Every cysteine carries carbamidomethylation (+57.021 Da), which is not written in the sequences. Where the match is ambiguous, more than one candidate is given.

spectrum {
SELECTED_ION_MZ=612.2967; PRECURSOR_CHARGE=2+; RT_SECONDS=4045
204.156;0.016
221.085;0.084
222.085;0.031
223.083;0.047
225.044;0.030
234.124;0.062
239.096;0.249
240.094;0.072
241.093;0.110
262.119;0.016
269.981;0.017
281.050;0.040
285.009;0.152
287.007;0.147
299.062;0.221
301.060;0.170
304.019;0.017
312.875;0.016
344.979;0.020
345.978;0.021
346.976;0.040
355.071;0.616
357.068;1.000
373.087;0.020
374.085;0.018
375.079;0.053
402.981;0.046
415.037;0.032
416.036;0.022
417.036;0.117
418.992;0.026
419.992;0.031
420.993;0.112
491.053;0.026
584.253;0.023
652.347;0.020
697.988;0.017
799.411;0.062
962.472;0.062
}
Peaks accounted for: 652.35 [y4] | 799.41 [y5 +F] | 962.47 [y6 +Y] | 262.12 [b2 +NF] | 234.12 [a2]
Likeliest peptide: NFYFNYK(lac)R (tentative)

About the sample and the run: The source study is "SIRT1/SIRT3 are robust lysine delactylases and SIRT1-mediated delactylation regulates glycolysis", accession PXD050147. Source organism: Homo sapiens. HepG2 cell lysates were digested in solution with trypsin. Peptides were enriched with pan anti-Kla or pan anti-Kac antibody beads in NETN buffer, eluted with 0.1% TFA, and analysed label-free on a Q Exactive HF. Sample details: strain: HepG2; material: cells; health: hepatoblastoma; genotype: wild type; extract: lysine lactylation peptide enrichment (pan anti-Kla). Proteolysis: trypsin. Mass spectrometer Q Exactive HF, fragmentation HCD.